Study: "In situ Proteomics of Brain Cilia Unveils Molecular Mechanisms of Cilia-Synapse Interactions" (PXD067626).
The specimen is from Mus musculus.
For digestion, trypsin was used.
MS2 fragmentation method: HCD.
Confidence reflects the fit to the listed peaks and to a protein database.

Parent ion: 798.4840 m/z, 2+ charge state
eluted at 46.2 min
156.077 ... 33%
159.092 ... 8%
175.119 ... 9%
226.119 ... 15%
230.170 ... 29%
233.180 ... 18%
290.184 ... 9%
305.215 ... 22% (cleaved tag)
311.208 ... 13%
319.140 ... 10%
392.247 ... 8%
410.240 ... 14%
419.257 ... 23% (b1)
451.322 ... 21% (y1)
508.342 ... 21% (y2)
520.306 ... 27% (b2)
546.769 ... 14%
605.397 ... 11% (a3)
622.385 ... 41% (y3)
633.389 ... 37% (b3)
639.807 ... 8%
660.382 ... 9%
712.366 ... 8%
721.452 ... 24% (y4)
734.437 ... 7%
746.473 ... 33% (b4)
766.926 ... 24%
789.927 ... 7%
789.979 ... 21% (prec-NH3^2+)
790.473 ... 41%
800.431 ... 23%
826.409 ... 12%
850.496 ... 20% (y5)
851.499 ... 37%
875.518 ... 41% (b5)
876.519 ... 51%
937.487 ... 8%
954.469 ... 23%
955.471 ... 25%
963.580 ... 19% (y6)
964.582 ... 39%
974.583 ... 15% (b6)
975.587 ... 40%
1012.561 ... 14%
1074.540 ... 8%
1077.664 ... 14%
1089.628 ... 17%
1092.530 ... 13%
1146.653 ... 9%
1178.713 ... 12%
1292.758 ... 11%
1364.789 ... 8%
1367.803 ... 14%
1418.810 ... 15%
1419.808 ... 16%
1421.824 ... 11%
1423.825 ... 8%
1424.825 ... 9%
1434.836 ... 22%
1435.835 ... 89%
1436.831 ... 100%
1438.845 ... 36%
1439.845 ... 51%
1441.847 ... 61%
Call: (+304.21)-NTIIEVNGK(+304.21) [99%]
Formula: C58[13C]14H124N14[15N]4O21; Mass error: -0.3 ppm; Explained intensity: 26%; Backbone bonds with an ion: 8 of 8; Measured neutral mass: 1594.953 Da; Cleavage: one end was not made by the enzyme; Order taken from the database: none